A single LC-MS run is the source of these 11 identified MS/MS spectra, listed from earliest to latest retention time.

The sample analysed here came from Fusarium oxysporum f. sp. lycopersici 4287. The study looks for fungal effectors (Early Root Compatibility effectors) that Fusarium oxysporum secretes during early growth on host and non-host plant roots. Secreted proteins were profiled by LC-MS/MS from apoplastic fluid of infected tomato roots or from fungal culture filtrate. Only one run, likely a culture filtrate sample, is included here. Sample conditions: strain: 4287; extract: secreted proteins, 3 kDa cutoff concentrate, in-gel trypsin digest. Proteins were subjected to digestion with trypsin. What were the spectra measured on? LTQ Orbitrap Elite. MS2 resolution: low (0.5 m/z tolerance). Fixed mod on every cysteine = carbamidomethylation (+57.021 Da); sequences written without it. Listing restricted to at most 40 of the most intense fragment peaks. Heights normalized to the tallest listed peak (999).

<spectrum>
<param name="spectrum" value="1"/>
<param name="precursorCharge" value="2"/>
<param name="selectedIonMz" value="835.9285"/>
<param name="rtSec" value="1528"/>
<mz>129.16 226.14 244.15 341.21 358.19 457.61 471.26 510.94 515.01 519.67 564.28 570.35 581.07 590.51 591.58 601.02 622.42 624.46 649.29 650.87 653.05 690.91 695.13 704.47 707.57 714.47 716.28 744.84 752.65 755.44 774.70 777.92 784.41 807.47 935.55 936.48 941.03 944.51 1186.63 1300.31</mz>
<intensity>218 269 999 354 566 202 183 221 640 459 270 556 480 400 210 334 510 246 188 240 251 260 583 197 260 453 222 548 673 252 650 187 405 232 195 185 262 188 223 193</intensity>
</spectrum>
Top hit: KDQIGGHAETYINPK
Chance of being right: 0.99
Other candidates: none close
Annotation:
244.15,y2 or b2
358.19,y3
714.47,y13^2+ or b13^2+
341.21,y3-NH3
601.02,b11^2+
226.14,b2-H2O or y2-H2O
807.47,b8
1186.63,y11
129.16,y1-H2O
935.55,y8
471.26,y4

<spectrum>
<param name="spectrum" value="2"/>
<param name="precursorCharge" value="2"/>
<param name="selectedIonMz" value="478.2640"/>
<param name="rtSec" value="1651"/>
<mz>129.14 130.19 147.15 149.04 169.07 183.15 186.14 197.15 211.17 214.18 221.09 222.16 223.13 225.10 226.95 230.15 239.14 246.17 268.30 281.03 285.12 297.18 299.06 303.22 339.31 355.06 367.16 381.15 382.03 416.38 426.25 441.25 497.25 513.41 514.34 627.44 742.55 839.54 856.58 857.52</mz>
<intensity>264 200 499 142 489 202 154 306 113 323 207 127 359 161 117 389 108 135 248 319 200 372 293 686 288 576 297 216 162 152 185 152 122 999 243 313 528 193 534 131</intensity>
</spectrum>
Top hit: VNDNPIGVK
Chance of being right: 0.99
Other candidates: none close
Annotation:
513.41,y5
303.22,y3
856.58,y8
742.55,y7
147.15,y1
214.18,b2
627.44,y6
197.15,b2-NH3
129.14,y1-H2O
514.34,y5 13C
426.25,b4-NH3
186.14,a2
416.38,y4
246.17,y2
857.52,y8 13C

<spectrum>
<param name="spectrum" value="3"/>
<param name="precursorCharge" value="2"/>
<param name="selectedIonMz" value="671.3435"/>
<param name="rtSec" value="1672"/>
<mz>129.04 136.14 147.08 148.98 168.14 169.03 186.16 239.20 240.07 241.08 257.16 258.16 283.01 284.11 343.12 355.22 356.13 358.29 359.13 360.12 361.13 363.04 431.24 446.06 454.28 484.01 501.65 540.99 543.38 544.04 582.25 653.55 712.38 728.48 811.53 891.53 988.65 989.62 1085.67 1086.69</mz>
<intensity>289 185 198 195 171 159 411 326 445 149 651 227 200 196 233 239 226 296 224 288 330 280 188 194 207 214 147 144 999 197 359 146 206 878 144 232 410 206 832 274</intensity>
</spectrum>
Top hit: QGAPPYPEQVQK
Chance of being right: 0.99
Other candidates: none close
Annotation:
543.38,y9^2+
728.48,y6
1085.67,y9
257.16,b3
240.07,b3-NH3
186.16,b2
988.65,y8
239.20,b3-H2O
1086.69,y9 13C
891.53,y7
989.62,y8 13C
147.08,y1
136.14,Imm-Y
168.14,b2-H2O

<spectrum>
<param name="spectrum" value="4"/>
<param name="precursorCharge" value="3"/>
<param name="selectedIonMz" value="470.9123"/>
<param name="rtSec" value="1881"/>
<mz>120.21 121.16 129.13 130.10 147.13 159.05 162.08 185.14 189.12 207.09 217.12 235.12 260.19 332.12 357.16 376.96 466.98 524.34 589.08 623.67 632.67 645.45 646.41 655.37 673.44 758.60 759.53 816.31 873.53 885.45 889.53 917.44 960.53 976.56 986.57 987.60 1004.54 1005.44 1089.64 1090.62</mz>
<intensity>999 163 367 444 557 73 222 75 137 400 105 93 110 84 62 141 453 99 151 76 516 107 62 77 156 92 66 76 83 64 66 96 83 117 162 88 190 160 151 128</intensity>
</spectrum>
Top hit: FSEDLRASGSTIK
Chance of being right: 0.99
Other candidates: none close
Annotation:
120.21,Imm-F
147.13,y1
632.67,y12^2+ or b12^2+
466.98,y9^2+
130.10,y1-NH3
207.09,a2
129.13,y1-H2O
589.08,y11^2+
260.19,y2
645.45,y7-H2O
217.12,b2-H2O
524.34,y10^2+
235.12,b2
332.12,y7^2+
889.53,b8-NH3

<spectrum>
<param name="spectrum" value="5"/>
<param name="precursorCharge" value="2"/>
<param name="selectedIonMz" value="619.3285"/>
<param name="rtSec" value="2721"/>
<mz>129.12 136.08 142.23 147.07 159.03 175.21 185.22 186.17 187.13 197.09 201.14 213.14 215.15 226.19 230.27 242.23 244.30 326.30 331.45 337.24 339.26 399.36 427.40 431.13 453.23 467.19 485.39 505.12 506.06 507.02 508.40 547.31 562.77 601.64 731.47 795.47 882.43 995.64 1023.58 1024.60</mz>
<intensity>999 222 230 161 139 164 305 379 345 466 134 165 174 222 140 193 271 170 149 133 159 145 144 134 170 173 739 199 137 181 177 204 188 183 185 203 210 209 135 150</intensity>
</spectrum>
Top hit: ITEVYM(ox)PQLK
Chance of being right: 0.99
Other candidates: none close
Annotation:
129.12,y1-H2O
485.39,y4
197.09,b2-H2O
136.08,Imm-Y
795.47,y6
242.23,y2-H2O
562.77,y9^2+
215.15,b2
467.19,y4-H2O
326.30,b3-H2O
147.07,y1
1023.58,y8

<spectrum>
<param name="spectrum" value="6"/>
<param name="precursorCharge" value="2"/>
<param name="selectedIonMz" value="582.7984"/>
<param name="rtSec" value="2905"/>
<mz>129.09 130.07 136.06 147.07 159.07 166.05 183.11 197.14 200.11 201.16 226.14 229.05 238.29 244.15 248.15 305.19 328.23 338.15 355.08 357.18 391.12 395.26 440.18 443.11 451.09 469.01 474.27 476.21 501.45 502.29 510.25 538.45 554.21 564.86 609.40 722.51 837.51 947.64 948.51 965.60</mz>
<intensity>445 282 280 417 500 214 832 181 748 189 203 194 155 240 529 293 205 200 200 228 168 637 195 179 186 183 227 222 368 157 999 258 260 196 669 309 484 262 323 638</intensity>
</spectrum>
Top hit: AQQDIVDFTK
Chance of being right: 0.99
Other candidates: none close
Annotation:
510.25,y4
183.11,b2-NH3
200.11,b2
609.40,y5
965.60,y8
395.26,y3
248.15,y2
837.51,y7
129.09,y1-H2O
147.07,y1
948.51,y8-NH3
722.51,y6
305.19,y5^2+
474.27,y8-H2O^2+
328.23,b3
443.11,b4

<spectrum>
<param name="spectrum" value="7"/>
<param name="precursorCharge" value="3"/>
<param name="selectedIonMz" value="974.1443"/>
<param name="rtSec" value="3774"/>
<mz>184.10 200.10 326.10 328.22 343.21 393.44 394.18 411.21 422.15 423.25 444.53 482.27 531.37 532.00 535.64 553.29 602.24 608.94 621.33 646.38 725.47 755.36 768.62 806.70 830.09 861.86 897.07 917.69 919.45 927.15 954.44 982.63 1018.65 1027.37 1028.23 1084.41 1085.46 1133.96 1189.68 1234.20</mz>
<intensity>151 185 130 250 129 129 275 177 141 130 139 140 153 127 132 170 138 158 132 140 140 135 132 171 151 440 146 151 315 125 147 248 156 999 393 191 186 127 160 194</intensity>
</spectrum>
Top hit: GNNGIAQVNPSGGSTYLNNYRPDSPSLK
Chance of being right: 0.90
Other candidates: none close
Annotation:
1027.37,y19^2+
1084.41,y20^2+
531.37,y5
646.38,y6
725.47,y7-H2O
444.53,y4
326.10,b4-NH3
343.21,b4
1133.96,y21^2+
532.00,y9^2+

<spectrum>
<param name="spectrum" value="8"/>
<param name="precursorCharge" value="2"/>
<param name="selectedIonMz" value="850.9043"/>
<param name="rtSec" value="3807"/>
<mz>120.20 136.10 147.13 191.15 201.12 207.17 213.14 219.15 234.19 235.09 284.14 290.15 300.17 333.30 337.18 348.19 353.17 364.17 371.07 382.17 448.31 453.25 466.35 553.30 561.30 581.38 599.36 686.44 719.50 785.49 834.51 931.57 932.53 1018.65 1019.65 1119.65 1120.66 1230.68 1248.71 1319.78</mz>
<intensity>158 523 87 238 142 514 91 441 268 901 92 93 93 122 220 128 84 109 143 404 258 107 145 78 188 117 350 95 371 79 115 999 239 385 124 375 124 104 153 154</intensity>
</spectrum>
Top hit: YAFAETSPDGTLDVSK
Chance of being right: 0.99
Other candidates: none close
Annotation:
931.57,y9
235.09,b2
207.17,a2
382.17,b3
1018.65,y10
1119.65,y11
719.50,y7
234.19,y2
448.31,y4
932.53,y9 13C
561.30,y5
120.20,Imm-F
1319.78,y13
1248.71,y12
466.35,y9^2+
1120.66,y11 13C
1019.65,y10 13C
333.30,y3
834.51,y8
364.17,b3-H2O
453.25,b4
1230.68,y12-H2O
147.13,y1

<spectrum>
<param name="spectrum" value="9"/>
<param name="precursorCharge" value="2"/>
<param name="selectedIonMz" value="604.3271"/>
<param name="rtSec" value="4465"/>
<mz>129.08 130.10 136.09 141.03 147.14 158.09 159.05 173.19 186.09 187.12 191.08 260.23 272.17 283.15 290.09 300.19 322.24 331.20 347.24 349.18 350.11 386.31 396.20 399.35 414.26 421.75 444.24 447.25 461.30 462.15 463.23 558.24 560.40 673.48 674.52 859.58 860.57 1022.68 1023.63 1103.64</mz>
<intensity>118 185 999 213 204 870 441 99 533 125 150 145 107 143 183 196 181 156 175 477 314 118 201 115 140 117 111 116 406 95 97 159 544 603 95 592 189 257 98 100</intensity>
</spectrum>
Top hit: NAYWLVNSIK
Chance of being right: 0.99
Other candidates: none close
Annotation:
136.09,Imm-Y
158.09,a2
673.48,y6
859.58,y7
560.40,y5
186.09,b2
349.18,b3
461.30,y4
1022.68,y8
147.14,y1
860.57,y7 13C
130.10,y1-NH3
347.24,y3
331.20,b3-H2O
260.23,y2
129.08,y1-H2O
444.24,y4-NH3
1023.63,y8 13C
674.52,y6 13C
462.15,y4 13C

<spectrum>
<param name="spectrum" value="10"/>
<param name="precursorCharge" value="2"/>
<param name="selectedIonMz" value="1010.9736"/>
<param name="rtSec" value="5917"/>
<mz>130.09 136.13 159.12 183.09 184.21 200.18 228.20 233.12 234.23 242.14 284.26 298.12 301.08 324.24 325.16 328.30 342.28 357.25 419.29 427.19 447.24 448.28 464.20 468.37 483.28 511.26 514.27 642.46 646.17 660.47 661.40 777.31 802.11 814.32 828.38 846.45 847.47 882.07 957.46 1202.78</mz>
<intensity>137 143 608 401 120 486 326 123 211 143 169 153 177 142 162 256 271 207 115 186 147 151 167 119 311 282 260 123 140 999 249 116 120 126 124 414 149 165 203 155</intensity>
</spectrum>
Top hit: QVNWYQDIQWPDDVSK
Chance of being right: 0.90
Other candidates: none close
Annotation:
660.47,y6
159.12,Imm-W
200.18,a2
846.45,y7
228.20,b2
511.26,b4-NH3
342.28,b3
661.40,y6 13C
234.23,y2
957.46,y8-NH3
325.16,b3-NH3
1202.78,y10
448.28,y4
847.47,y7 13C
136.13,Imm-Y
324.24,b3-H2O
130.09,y1-NH3
828.38,y7-H2O
642.46,y6-H2O

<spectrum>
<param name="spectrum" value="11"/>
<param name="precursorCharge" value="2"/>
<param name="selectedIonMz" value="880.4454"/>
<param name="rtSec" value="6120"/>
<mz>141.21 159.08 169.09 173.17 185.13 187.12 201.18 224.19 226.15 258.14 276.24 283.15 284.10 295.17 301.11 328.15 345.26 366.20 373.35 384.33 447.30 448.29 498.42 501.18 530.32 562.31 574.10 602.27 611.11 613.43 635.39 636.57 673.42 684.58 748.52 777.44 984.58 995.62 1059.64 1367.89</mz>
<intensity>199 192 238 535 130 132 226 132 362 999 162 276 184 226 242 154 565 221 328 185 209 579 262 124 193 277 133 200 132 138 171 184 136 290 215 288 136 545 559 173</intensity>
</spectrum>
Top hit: SLGAPAGFPTLWNPM(ox)GK
Chance of being right: 0.90
Other candidates: none close
Annotation:
258.14,b3
448.29,y4
1059.64,y9
173.17,a2
562.31,y5
201.18,b2
748.52,y6
530.32,y9^2+
159.08,Imm-W
673.42,a8
984.58,a11
187.12,y2-NH3